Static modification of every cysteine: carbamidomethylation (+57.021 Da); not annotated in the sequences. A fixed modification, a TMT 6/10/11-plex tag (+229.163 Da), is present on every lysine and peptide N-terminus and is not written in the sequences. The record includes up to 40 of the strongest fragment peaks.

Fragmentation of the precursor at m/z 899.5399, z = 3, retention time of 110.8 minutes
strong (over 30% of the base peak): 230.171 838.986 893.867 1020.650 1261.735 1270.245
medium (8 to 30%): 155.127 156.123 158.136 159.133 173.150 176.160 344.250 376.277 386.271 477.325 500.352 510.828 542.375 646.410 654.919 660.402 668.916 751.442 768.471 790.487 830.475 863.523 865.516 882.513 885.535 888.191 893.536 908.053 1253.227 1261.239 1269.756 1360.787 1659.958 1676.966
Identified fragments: 376.277 is y1 +K; 477.325 is y2 +T; 1020.650 is y5 +GKE; 510.828 is y5(2+); 1360.787 is y8 +PQD; 908.053 is y10(2+) +PK; 386.271 is b1 +R; 542.375 is b2 +R; 768.471 is b4 +PE; 882.513 is b5 +N; 668.916 is b7(2+) +PK; 1676.966 is b10 +PQD; 838.986 is b10(2+); 751.442 is b4-NH3; 660.402 is b7-NH3(2+); 830.475 is b10-NH3(2+); 893.536 is precursor-H2O(3+); 893.867 is precursor-NH3(3+); 230.171 is whole tag
What it could be:
1. RRPENPKPQDGKETK (99%)
Modifications: only the fixed ones
Molecular formula: C106[13C]16H206N30[15N]4O33
Monoisotopic mass: 2695.5905 Da
Precursor mass error: +2.7 ppm
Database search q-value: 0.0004
From protein: Y-box-binding protein 1 (Ybx1, P62960)
Residues: 288-302
Protein's organism: Mus musculus
Precursor neutral mass: 2695.598 Da

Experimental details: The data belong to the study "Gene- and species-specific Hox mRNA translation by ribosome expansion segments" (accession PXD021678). The biological source of the sample is Mus musculus. Sample conditions: strain: C3H/10T1/2; material: cell lysate; extract: 4xS1m aptamer RNA pulldown, RNase A eluate. Peptides were produced with trypsin as the protease. Spectra were acquired by HCD fragmentation; the instrument was LTQ Orbitrap Elite.